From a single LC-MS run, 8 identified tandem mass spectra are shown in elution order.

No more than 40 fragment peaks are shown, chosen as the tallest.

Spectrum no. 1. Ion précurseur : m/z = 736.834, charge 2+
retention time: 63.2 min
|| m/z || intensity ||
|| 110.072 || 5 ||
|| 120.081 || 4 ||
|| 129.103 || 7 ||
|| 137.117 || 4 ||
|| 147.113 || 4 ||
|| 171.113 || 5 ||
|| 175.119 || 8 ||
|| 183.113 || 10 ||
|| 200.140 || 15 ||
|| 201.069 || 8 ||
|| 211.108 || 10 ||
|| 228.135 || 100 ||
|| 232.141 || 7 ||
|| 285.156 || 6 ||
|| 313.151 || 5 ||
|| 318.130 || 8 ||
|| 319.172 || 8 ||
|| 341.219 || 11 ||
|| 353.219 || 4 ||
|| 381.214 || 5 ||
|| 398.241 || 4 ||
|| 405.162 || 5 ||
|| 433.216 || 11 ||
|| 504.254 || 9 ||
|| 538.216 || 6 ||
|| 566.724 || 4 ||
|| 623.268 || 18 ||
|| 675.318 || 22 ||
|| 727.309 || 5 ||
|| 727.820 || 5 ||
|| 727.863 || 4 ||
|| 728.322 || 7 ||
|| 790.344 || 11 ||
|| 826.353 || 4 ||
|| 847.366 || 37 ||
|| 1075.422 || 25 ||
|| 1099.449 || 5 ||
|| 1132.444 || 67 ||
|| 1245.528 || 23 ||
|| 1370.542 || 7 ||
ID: LNLGC[Nethylmaleimide]GDGNANSGR
Posterior probability: 99%
Other contenders: none found
Calculated monoisotopic mass: 1471.6474 Da; Share of listed intensity explained: 83%; Protein match: Granny smith, isoform F (grsm, A0A0C4FEI8); Residues: 270-283; Organism: Drosophila melanogaster
Assigned peaks: 175.119 y1+; 232.141 y2+; 319.172 y3+; 433.216 y4+; 504.254 y5+; 675.318 y7+; 790.344 y8+; 847.366 y9+; 1075.422 y10+; 538.216 y10++; 1132.444 y11+; 566.724 y11++; 1245.528 y12+; 623.268 y12++; 228.135 b2+; 341.219 b3+; 398.241 b4+; 211.108 b2-NH3+; 381.214 b4-NH3+; 200.140 a2+; 727.820 prec-H2O++; 728.322 prec-NH3++; 171.113 int. LG; 285.156 int. NLG

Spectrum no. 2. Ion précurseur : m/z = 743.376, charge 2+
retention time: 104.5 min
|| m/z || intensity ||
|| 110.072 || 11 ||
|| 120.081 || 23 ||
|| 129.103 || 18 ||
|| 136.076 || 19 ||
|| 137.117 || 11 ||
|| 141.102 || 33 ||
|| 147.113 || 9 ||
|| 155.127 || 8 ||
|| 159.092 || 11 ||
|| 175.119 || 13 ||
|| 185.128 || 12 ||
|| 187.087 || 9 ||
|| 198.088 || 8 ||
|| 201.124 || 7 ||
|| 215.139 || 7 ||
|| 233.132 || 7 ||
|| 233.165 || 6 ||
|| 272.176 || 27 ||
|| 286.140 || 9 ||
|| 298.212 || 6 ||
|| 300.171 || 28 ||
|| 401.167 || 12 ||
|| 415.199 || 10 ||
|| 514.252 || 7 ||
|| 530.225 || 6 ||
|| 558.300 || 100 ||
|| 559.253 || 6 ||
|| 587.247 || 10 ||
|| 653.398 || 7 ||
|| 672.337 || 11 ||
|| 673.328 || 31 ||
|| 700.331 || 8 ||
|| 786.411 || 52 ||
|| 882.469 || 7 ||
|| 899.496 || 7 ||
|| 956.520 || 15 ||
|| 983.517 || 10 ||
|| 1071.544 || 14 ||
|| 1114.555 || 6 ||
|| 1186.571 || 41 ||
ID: LWDDGIIDPANTR
Posterior probability: 99%
Other contenders: none found
Calculated monoisotopic mass: 1484.7260 Da; Share of listed intensity explained: 65%; Protein match: Probable methylcrotonoyl-CoA carboxylase beta chain, mitochondrial (Mccc2, Q9V9A7); Residues: 541-553; Organism: Drosophila melanogaster
Assigned peaks: 175.119 y1+; 558.300 y5+; 673.328 y6+; 786.411 y7+; 899.496 y8+; 956.520 y9+; 1071.544 y10+; 1186.571 y11+; 300.171 b2+; 415.199 b3+; 530.225 b4+; 587.247 b5+; 700.331 b6+; 882.469 y8-NH3+; 272.176 a2+; 559.253 a5+; 672.337 a6+; 286.140 int. DGI; 401.167 int. DDGI; 159.092 immonium W

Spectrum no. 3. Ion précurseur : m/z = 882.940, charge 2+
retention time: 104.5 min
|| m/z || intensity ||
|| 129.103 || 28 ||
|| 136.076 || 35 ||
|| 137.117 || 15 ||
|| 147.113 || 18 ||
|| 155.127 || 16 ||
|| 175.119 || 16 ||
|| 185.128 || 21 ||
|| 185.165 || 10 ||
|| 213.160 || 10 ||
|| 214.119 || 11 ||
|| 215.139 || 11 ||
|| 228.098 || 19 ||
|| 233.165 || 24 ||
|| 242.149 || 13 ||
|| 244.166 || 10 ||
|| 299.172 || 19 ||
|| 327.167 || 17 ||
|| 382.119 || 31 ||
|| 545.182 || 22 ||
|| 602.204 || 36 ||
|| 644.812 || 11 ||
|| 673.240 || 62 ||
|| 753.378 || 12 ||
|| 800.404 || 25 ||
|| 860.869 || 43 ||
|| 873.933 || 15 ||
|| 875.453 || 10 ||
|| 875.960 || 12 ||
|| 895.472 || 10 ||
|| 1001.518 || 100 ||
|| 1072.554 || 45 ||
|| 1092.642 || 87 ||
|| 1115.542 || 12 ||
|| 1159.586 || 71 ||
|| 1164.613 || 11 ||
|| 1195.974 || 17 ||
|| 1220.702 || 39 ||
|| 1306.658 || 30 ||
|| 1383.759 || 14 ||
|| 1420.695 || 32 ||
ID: ASSVNFSAPDLDVESVK
Posterior probability: 90%
Other contenders: none found
Calculated monoisotopic mass: 1763.8578 Da; Share of listed intensity explained: 36%; Protein match: ADP-ribosylation factor GTPase activating protein 3, isoform H (ArfGAP3, A8JNX0); Residues: 506-522; Organism: Drosophila melanogaster
Assigned peaks: 147.113 y1+; 1001.518 y9+; 1072.554 y10+; 1159.586 y11+; 1306.658 y12+; 1420.695 y13+; 129.103 y1-H2O+; 228.098 b3-H2O+; 327.167 b4-H2O+; 873.933 prec-H2O++

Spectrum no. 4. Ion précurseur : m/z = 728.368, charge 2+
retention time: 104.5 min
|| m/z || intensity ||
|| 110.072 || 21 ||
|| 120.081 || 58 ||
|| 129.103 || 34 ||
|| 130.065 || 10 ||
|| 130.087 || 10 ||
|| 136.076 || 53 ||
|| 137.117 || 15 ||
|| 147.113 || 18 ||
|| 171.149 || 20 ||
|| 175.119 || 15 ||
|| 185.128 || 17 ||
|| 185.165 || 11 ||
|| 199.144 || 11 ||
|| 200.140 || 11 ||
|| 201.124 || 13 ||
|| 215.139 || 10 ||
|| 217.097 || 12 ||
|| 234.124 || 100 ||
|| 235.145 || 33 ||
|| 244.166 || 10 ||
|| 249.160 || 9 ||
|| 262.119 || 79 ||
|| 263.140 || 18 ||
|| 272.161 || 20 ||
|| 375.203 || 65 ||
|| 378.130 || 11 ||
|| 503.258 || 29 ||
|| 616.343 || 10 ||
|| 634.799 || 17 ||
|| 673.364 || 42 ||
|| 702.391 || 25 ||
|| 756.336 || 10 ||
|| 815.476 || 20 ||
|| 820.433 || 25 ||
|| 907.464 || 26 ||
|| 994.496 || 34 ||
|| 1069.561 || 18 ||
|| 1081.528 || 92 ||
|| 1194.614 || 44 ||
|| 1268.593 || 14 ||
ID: NFLSSSFGLGNNAK
Posterior probability: 99%
Other contenders: none found
Calculated monoisotopic mass: 1454.7154 Da; Share of listed intensity explained: 63%
Assigned peaks: 147.113 y1+; 503.258 y5+; 616.343 y6+; 673.364 y7+; 820.433 y8+; 907.464 y9+; 994.496 y10+; 1081.528 y11+; 1194.614 y12+; 262.119 b2+; 375.203 b3+; 129.103 y1-H2O+; 130.087 y1-NH3+; 200.140 y2-H2O+; 201.124 y2-NH3+; 234.124 a2+; 120.081 immonium F

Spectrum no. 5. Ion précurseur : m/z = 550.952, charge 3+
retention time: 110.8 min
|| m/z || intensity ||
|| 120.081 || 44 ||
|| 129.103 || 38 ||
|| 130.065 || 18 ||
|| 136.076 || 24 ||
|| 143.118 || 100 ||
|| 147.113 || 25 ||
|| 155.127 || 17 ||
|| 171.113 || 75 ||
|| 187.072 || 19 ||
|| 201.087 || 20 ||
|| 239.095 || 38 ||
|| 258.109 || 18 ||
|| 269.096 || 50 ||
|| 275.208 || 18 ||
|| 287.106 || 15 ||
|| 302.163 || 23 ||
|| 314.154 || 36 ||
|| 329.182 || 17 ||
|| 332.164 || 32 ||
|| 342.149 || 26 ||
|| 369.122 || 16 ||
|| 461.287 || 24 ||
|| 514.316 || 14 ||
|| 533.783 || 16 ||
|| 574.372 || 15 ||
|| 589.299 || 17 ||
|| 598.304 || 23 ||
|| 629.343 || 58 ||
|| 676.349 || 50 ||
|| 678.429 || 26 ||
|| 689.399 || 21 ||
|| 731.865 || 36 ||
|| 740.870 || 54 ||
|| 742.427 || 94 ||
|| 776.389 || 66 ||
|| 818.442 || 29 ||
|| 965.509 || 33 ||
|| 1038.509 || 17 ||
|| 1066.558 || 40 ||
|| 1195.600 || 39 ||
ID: VAEGVETFEDIWKK
Posterior probability: 99%
Other contenders: none found
Calculated monoisotopic mass: 1649.8301 Da; Share of listed intensity explained: 61%; Protein match: CCR4-NOT transcription complex subunit 3 (Not3, Q7K126); Residues: 18-31; Organism: Drosophila melanogaster
Assigned peaks: 147.113 y1+; 275.208 y2+; 461.287 y3+; 574.372 y4+; 689.399 y5+; 818.442 y6+; 965.509 y7+; 1066.558 y8+; 533.783 y8++; 1195.600 y9+; 598.304 y9++; 676.349 y11++; 740.870 y12++; 776.389 y13++; 171.113 b2+; 129.103 y1-H2O+; 589.299 y9-H2O++; 731.865 y12-H2O++; 143.118 a2+; 187.072 int. EG; 201.087 int. AE; 258.109 int. AEG; 120.081 immonium F

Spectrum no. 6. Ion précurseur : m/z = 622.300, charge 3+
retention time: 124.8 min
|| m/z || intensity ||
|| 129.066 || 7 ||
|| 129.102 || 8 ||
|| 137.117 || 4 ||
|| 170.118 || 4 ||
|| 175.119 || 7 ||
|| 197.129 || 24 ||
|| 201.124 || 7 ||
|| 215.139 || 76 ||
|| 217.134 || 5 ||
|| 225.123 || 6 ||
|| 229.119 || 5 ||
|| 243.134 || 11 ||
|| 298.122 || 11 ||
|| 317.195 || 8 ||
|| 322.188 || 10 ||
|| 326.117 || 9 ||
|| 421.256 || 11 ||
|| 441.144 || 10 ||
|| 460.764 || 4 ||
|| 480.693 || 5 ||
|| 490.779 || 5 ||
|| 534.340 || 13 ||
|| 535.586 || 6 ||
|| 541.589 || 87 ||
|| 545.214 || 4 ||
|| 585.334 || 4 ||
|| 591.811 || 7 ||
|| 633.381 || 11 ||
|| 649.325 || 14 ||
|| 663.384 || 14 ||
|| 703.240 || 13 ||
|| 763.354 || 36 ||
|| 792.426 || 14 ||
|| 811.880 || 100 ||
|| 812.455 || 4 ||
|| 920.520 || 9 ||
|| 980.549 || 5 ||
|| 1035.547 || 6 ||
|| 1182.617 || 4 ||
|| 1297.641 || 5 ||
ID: EIPC[Nethylmaleimide]DFDKEELVFR
Posterior probability: 99%
Other contenders: none found
Calculated monoisotopic mass: 1863.8713 Da; Share of listed intensity explained: 80%; Protein match: LD21269p (Dmel\CG7182, Q9VSI1); Residues: 91-104; Organism: Drosophila melanogaster
Assigned peaks: 175.119 y1+; 322.188 y2+; 421.256 y3+; 534.340 y4+; 663.384 y5+; 792.426 y6+; 920.520 y7+; 460.764 y7++; 1035.547 y8+; 1182.617 y9+; 591.811 y9++; 1297.641 y10+; 649.325 y10++; 763.354 y11++; 811.880 y12++; 541.589 y12+++; 243.134 b2+; 225.123 b2-H2O+; 215.139 a2+; 298.122 int. PC[Nethylmaleimide]-CO; 326.117 int. PC[Nethylmaleimide]; 441.144 int. PC[Nethylmaleimide]D; 703.240 int. PC[Nethylmaleimide]DFD

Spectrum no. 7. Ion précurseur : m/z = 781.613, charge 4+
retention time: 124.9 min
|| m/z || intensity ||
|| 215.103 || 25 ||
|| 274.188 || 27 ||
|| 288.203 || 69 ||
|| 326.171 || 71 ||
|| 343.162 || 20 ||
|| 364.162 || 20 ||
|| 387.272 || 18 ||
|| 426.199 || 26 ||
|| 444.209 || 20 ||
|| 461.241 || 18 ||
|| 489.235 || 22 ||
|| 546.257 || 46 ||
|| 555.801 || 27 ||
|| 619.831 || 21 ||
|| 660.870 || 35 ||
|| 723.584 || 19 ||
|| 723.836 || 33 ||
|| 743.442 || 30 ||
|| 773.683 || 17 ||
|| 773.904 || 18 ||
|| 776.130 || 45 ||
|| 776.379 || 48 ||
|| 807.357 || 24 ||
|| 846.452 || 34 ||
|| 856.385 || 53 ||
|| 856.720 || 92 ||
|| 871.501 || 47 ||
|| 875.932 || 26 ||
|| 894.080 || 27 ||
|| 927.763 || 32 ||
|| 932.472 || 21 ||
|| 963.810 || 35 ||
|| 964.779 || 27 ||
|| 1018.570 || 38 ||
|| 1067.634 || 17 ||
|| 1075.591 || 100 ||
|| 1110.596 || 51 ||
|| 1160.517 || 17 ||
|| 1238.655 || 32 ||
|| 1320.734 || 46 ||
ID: DVQTLFTYEEHAEHGAM[Oxidation]YGLFHQDLR
Posterior probability: 90%
Other contenders: none found
Calculated monoisotopic mass: 3122.4192 Da; Share of listed intensity explained: 29%; Protein match: Set1/Ash2 histone methyltransferase complex subunit ASH2 (ash2, Q94545); Residues: 166-191; Organism: Drosophila melanogaster
Assigned peaks: 288.203 y2+; 773.683 y19+++; 807.357 y20+++; 856.385 y21+++; 894.080 y22+++; 927.763 y23+++; 215.103 b2+; 343.162 b3+; 444.209 b4+; 426.199 b4-H2O+; 856.720 y21+++ 13C

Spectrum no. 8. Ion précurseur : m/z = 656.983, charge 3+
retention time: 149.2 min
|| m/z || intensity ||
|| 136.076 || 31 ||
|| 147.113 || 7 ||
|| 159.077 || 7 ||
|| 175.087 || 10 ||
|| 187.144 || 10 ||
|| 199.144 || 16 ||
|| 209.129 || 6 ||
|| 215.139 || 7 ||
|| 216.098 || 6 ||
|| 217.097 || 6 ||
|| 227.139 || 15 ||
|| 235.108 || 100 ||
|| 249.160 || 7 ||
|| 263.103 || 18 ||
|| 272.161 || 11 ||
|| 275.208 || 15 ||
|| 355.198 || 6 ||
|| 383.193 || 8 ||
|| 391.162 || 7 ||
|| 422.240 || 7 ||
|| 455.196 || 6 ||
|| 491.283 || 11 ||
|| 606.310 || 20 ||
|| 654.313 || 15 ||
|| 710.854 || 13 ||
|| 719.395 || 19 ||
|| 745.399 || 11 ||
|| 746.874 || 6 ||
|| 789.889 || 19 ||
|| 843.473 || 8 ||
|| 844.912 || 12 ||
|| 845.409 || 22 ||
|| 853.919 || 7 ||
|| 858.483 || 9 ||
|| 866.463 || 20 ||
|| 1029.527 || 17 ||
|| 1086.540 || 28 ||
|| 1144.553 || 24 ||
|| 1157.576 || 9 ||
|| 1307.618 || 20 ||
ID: DFQSALYDYFIDTDKK
Posterior probability: 99%
Other contenders: none found
Calculated monoisotopic mass: 1967.9153 Da; Share of listed intensity explained: 71%
Assigned peaks: 147.113 y1+; 275.208 y2+; 491.283 y4+; 606.310 y5+; 719.395 y6+; 866.463 y7+; 1029.527 y8+; 1144.553 y9+; 1307.618 y10+; 654.313 y10++; 710.854 y11++; 789.889 y13++; 853.919 y14++; 263.103 b2+; 391.162 b3+; 844.912 y14-H2O++; 845.409 y14-NH3++; 235.108 a2+; 159.077 int. SA; 216.098 int. QS; 272.161 int. SAL; 136.076 immonium Y

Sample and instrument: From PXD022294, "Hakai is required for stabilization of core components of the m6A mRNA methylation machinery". The sample was prepared from Drosophila melanogaster. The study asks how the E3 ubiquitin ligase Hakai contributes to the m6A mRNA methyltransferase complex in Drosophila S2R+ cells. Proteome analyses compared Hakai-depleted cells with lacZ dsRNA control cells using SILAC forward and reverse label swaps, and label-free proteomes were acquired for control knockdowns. The sample: strain: S2R+; material: cells; silac mix: Hakai knockdown (heavy) vs lacZ control knockdown (light), forward. Proteolysis: trypsin. Acquired on Q Exactive Plus with HCD.